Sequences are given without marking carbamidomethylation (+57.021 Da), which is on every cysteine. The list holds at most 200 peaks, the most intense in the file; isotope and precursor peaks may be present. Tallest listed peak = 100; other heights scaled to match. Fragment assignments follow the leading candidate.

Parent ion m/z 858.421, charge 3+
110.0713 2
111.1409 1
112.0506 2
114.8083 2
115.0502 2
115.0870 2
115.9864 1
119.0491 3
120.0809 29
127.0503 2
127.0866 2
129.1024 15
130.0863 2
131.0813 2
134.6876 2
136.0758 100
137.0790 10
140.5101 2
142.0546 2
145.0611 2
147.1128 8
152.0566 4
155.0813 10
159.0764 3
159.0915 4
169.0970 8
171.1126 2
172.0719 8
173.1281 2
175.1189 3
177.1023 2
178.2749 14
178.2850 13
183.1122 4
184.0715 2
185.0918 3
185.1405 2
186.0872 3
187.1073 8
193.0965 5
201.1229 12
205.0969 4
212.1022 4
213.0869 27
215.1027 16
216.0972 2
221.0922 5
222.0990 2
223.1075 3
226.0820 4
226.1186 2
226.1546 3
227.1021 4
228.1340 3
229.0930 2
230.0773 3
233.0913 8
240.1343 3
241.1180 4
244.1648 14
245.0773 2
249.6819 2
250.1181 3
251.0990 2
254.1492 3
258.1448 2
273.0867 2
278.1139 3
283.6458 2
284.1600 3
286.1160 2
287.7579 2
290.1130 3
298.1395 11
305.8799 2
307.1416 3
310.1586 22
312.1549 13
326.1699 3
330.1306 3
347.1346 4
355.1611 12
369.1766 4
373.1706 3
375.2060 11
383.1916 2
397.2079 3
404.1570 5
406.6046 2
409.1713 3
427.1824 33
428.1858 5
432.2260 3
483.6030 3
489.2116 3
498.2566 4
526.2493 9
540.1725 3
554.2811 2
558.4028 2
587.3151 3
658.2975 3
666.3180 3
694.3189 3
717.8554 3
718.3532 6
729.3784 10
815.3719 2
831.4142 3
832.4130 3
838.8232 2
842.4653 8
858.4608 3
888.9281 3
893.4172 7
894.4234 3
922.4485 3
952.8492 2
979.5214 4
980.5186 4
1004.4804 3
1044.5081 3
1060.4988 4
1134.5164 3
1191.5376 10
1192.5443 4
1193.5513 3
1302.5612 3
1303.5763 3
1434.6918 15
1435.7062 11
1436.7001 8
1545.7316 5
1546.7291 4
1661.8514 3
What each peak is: 147.11 [y1 +K], 244.16 [y2 +P], 375.21 [y3 +M], 729.38 [y4 +K[+226.0776]], 842.47 [y5 +L], 979.52 [y6 +H], 1434.69 [y10], 717.86 [y10++], 1661.85 [y12 +VQ], 831.41 [y12++], 888.93 [y13++ +D], 1044.51 [y16++ +PDV], 215.10 [b2 +VD], 129.10 [y1-H2O], 130.09 [y1-NH3], 226.15 [y2-H2O], 1545.73 [y11-NH3], 397.21 [b4-H2O], 187.11 [a2], 110.07 [imm(H)], 159.09 [imm(W)], 980.52 [y6 13C], 1435.71 [y10 13C], 1436.70 [y10 13C2], 1546.73 [y11-NH3 13C]
Candidate: VDISAPDVDVQGPDWHLK[+226.0776]MPK - fairly high, 90%
Modified residues: biotinylation on K18
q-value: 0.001
From protein: AHNAK nucleoprotein (Ahnak, E9Q616)
Order not fixed by the main ion series: V1-D2, I3-A5, P6-V8, V10-Q11, G12-W15

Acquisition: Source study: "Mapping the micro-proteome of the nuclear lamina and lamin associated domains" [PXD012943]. Source species: Mus musculus. Digestion was done with trypsin. Instrument: LTQ Orbitrap; fragmentation: HCD.